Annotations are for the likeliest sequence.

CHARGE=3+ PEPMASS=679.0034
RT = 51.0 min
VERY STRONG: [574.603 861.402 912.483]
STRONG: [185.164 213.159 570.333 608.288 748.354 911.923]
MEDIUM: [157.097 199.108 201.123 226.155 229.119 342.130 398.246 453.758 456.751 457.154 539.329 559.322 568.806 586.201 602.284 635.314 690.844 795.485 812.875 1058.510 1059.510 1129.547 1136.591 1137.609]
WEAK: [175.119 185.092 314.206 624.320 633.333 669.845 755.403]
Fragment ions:
* 175.119 = y1
* 185.164 = a2
* 199.108 = int(TP)
* 201.123 = int(VT)
* 213.159 = b2
* 226.155 = int(PK)
* 314.206 = b3
* 342.130 = int(PED)
* 398.246 = y7²⁺
* 453.758 = y8-H2O²⁺
* 457.154 = int(PEDD)
* 568.806 = y10²⁺
* 570.333 = y5
* 574.603 = y15³⁺
* 586.201 = int(PEDDE)
* 608.288 = y16³⁺
* 624.320 = y11-H2O²⁺
* 633.333 = y11²⁺
* 690.844 = y12²⁺
* 748.354 = y13²⁺
* 795.485 = y7
* 812.875 = y14²⁺
* 861.402 = y15²⁺
* 911.923 = y16²⁺
* 1136.591 = y10
Suggested sequence: LVTPEDDEPDEPKPVAQR
Confidence: 99%
Competing matches: nothing close
Mods: none | Elemental formula: C87H139N23O33 | Explained intensity: 73% | Backbone bonds with an ion: 10 of 17 | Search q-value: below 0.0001 | Residues the ladder does not order: L1-V2, P9-E11, P12-K13, P14-Q17

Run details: This one is from Cricetulus griseus. Conditions of this sample: strain: CHO-K1 (monoclonal antibody producing); material: cells; medium: SFM-II; treatment: 37 °C (no shift). Proteolysis: trypsin. Recorded with HCD fragmentation (instrument: Orbitrap Eclipse).